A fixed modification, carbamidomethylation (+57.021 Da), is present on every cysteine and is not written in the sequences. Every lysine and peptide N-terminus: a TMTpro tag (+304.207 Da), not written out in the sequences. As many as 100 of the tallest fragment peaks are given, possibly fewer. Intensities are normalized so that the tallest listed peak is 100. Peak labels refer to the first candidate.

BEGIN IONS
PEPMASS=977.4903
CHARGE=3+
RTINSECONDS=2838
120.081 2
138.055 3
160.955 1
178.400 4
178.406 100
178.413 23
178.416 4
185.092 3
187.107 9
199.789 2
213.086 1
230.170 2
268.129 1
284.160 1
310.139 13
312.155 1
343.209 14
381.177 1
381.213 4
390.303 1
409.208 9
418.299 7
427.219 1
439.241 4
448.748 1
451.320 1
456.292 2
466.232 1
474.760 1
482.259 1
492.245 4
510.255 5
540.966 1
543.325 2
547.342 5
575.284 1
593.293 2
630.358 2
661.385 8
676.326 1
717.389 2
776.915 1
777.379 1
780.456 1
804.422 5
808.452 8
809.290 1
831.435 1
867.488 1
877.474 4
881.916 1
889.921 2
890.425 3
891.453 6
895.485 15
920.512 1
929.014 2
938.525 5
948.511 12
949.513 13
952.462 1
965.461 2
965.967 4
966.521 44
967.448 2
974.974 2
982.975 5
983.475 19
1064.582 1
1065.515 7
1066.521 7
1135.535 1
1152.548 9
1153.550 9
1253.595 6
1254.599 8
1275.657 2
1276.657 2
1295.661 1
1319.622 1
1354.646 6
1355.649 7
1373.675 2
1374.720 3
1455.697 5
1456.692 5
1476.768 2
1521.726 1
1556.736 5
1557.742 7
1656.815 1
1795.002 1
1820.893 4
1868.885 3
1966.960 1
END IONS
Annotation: 187.107 -> y2+ +PA | 343.209 -> y3+ +R | 456.292 -> y4+ +I | 543.325 -> y5+ +S | 630.358 -> y6+ +S | 717.389 -> y7+ +S | 804.422 -> y8+ +S | 891.453 -> y9+ +S | 1065.515 -> y11+ +SS | 1152.548 -> y12+ +S | 1253.595 -> y13+ +T | 1354.646 -> y14+ +T | 1455.697 -> y15+ +T | 1556.736 -> y16+ +T | 982.975 -> y20++ | 1135.535 -> y23++ +FSA | 418.299 -> b1+ +I | 547.342 -> b2+ +E | 661.385 -> b3+ +N | 808.452 -> b4+ +F | 895.485 -> b5+ +S | 966.521 -> b6+ +A | 1275.657 -> b9+ +PPD | 1374.720 -> b10+ +V | 877.474 -> b5-H2O+ | 948.511 -> b6-H2O+ | 390.303 -> a1+ | 780.456 -> a4+ | 867.488 -> a5+ | 938.525 -> a6+ | 310.139 -> internal PPD | 312.155 -> internal PDV | 381.177 -> internal APPD | 409.208 -> internal PPDV | 510.255 -> internal PPDVT | 120.081 -> immonium F | 949.513 -> b6-H2O+ isotope | 1066.521 -> y11+ isotope | 1153.550 -> y12+ isotope | 1254.599 -> y13+ isotope | 1276.657 -> b9+ isotope | 1355.649 -> y14+ isotope | 1456.692 -> y15+ isotope | 1557.742 -> y16+ isotope
Plausible peptides:
#1 IENFSAPPDVTTTTSSSSSSSSIRPA, confident
Calculated monoisotopic mass: 2929.4477 Da
Precursor error: +0.5 ppm
Intensity explained: 56%
Cleavages seen: 21 of 25
Residues whose order the peaks leave open: P7-D9, P25-A26

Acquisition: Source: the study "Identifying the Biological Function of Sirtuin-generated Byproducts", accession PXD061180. The sample material stems from Homo sapiens. The sample: strain: HCT116; material: cell lysate; extract: soluble fraction after 48-58 °C heat gradient; multiplexed treatments: water control, O-acetyl-ADP-ribose, ADP-ribose, nicotinamide, NAD, AMP (1 mM each). The sample was digested using trypsin. Spectra were recorded on Orbitrap Fusion Lumos using HCD fragmentation.